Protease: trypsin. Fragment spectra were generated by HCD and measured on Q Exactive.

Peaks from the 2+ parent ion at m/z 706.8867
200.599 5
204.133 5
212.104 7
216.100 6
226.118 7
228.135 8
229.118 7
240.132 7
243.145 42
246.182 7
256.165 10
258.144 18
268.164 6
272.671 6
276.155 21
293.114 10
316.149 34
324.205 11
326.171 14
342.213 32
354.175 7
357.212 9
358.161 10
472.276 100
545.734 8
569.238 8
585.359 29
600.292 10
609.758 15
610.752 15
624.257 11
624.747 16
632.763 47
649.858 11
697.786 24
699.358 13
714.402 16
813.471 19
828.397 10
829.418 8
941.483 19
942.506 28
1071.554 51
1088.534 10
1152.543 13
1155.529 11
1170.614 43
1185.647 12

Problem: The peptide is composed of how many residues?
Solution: 12 residues in total.

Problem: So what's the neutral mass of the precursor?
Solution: From (m/z − 1.00728) × 2 we get 1411.759 Da.

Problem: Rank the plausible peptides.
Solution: {"(+57.02)-GKVEEVELPVEK": "fairly high, 85%"}

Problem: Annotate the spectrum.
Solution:
- y4, 472.276
- y9, 1071.554
- y10, 1170.614
- b2, 243.145
- b3, 342.213
- y5, 585.359
- y8, 942.506
- y2, 276.155
- b8, 941.483
- y7, 813.471
- y2-H2O, 258.144
- y6, 714.402
- internal PVE, 326.171
- b6, 699.358
- y11^2+, 649.858
- b3-H2O, 324.205
- internal VEE, 358.161
- b5, 600.292
- b7, 828.397
- y3-H2O, 357.212
- internal VE, 229.118
- b2-NH3, 226.118